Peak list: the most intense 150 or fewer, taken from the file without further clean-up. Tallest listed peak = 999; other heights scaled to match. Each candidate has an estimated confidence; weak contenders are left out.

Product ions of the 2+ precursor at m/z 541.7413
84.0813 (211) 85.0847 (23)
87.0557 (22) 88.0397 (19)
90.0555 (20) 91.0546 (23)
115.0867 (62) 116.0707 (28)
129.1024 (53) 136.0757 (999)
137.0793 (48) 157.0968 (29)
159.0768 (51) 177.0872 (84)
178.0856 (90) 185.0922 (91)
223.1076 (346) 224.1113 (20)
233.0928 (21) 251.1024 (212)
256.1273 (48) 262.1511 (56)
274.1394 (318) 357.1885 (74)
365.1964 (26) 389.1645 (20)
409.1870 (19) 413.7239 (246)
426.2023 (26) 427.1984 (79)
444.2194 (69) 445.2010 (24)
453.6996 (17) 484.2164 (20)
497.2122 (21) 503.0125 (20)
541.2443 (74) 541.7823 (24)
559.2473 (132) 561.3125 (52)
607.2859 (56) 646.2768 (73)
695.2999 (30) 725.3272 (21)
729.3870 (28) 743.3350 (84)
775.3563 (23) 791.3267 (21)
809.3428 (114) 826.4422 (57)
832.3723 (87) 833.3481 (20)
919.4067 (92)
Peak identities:
90.0555: y1
177.0872: y2
274.1394: y3
389.1645: y4
775.3563: y7
832.3723: y8
919.4067: y9
251.1024: b2
607.2859: b5
809.3428: b7
453.6996: b8++
497.2122: b9++
159.0768: y2-H2O
256.1273: y3-H2O
233.0928: b2-H2O
791.3267: b7-H2O
223.1076: a2
157.0968: internal-PS-CO
185.0922: internal-PS
357.1885: internal-GGK[GG]
444.2194: internal-SGGK[GG]
445.2010: internal-K[GG]SD
88.0397: Imm-D
136.0757: Imm-Y
137.0793: Imm-Y iso1
224.1113: a2 iso1
Best match: YSGGK[GG]SDPSA (confidence 99%)
Chemical formula: C44H67N13O19
Theoretical neutral mass: 1081.4676 Da
Precursor mass error: +0.4 ppm
Share of listed intensity explained: 65%
Bonds covered: 8 of 9
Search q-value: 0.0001
Source protein: Glutamate--cysteine ligase catalytic subunit (Gclc, P97494)
Protein positions: 628-637
Taxon: Mus musculus
Order not fixed by the main ion series: G4-K5

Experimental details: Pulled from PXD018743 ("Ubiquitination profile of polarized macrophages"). The specimen is from Mus musculus. Experimental condition: material: macrophages; treatment: lipopolysaccharide; extract: K-ε-GG ubiquitin remnant peptide enrichment. The peptides result from digestion with trypsin. Instrument used: Q Exactive. Fragmentation used: HCD.